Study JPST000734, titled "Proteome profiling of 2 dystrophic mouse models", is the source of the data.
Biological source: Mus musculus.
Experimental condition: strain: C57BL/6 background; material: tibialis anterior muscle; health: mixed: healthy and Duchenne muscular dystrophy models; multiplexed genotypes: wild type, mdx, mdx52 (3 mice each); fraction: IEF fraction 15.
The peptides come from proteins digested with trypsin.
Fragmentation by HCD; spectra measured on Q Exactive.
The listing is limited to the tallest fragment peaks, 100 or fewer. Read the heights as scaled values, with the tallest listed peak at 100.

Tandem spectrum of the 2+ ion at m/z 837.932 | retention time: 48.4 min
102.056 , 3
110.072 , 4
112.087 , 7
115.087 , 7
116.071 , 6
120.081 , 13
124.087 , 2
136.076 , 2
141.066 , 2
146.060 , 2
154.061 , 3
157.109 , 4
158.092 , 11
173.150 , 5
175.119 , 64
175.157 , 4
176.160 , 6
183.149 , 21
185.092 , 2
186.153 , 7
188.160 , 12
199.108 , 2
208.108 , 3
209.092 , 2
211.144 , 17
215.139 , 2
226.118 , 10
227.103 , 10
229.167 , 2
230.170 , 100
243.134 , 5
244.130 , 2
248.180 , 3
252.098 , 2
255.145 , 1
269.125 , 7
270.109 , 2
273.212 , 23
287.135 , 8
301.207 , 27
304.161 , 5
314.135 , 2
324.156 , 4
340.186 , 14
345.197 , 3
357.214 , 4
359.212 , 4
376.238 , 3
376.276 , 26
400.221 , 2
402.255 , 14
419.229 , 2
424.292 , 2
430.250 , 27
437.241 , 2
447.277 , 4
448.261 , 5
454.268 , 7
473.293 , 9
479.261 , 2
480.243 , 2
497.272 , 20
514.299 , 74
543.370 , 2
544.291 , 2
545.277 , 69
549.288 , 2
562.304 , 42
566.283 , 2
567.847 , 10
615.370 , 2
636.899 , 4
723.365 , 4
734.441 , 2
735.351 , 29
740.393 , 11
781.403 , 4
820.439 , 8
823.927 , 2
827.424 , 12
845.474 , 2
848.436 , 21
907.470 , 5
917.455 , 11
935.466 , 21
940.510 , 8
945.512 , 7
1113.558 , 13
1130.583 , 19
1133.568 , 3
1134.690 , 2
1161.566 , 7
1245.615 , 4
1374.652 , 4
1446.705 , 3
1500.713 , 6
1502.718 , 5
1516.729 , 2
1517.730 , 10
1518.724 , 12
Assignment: (+229.16)-AEDW(+3.99)LSPEPLER (0.90)
PTMs: a TMT 6/10/11-plex tag on the N-terminus and oxidation to kynurenine on W4 | Explained intensity: 71% | Cleavages seen: 9 of 11 | Taxon: Mus musculus
Fragment ions: 175.119: y1, 304.161: y2, 514.299: y4, 740.393: y6, 827.424: y7, 940.510: y8, 1130.583: y9, 1245.615: y10, 1374.652: y11, 301.207: b1, 430.250: b2, 545.277: b3, 735.351: b4, 848.436: b5, 935.466: b6, 1161.566: b8, 157.109: y1-18, 158.092: y1-17, 287.135: y2-17, 400.221: y3-17, 497.272: y4-17, 723.365: y6-17, 1113.558: y9-17, 917.455: b6-18, 273.212: a1, 402.255: a2, 820.439: a5, 907.470: a6, 1133.568: a8, 183.149: internal PL-28, 185.092: internal SP, 199.108: internal PE-28, 209.092: internal PE-18, 211.144: internal PL, 215.139: internal LE-28, 227.103: internal PE, 243.134: internal LE, 314.135: internal SPE, 324.156: internal PEP, 340.186: internal EPL, 437.241: internal PEPL, 566.283: internal PEPLE, 102.056: E immonium, 112.087: R-17 immonium, 230.170: cleaved tag